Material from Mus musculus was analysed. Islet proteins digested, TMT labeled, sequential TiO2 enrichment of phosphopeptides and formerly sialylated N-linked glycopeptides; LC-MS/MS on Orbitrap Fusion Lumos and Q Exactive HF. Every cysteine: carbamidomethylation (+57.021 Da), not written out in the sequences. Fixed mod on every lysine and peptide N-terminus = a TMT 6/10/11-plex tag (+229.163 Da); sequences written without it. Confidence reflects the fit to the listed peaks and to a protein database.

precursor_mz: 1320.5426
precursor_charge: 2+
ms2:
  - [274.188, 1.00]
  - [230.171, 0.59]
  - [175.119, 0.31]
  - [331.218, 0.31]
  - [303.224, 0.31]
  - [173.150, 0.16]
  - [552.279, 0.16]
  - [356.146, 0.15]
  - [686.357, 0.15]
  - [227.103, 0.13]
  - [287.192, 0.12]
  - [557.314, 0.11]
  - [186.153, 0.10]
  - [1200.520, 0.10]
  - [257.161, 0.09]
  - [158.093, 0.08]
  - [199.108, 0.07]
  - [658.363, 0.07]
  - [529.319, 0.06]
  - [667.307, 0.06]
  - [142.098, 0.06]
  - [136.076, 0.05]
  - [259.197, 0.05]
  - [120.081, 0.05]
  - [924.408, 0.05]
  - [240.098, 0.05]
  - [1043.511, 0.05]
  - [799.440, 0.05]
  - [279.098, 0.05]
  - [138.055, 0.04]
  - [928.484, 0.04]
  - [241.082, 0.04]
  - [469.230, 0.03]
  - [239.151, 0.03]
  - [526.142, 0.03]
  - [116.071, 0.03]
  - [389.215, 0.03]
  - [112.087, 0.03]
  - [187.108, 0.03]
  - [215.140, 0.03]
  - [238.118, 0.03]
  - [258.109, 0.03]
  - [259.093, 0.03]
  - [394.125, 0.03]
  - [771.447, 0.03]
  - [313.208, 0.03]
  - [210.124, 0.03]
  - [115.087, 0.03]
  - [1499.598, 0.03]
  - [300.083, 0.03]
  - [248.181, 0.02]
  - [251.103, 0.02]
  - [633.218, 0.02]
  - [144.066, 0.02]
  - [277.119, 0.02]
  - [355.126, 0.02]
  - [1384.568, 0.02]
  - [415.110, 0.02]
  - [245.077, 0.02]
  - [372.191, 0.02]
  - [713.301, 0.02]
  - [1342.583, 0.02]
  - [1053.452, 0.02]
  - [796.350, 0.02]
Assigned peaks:
175.119,y1 +R
274.188,y2 +V
389.215,y3 +D
552.279,y4 +Y
667.307,y5 +D
796.350,y6 +E
924.408,y7 +Q
1053.452,y8 +E
1200.520,y9 +F
331.218,b1 +T
557.314,b3 +PE
686.357,b4 +E
799.440,b5 +L
928.484,b6 +E
1043.511,b7 +D
158.093,y1-NH3
257.161,y2-NH3
372.191,y3-NH3
1384.568,y11-H3PO4
1499.598,y12-H3PO4
1342.583,b10-H3PO4
303.224,a1
529.319,a3
658.363,a4
771.447,a5
199.108,int. PE-CO
227.103,int. PE
240.098,int. EQ-H2O
241.082,int. EE-H2O
245.077,int. ED
251.103,int. DY-CO
258.109,int. EQ
259.093,int. EE
277.119,int. FE
279.098,int. DY
356.146,int. PEE
394.125,int. DYD
469.230,int. PEEL
713.301,int. PEELED
112.087,immonium R-NH3
120.081,immonium F
136.076,immonium Y
230.171,intact tag
Top hit: TPEELEDDS[Phospho]DFEQEDYDVR (confidence 99%)
Molecular formula: C105[13C]4H160N24[15N]O49P | Calculated monoisotopic mass: 2639.0639 Da | Mass error: +2.6 ppm | Explained intensity: 83% | Bonds covered: 15 of 18 | Taxon: Mus musculus | Order taken from the database: P2-E3, D8-D10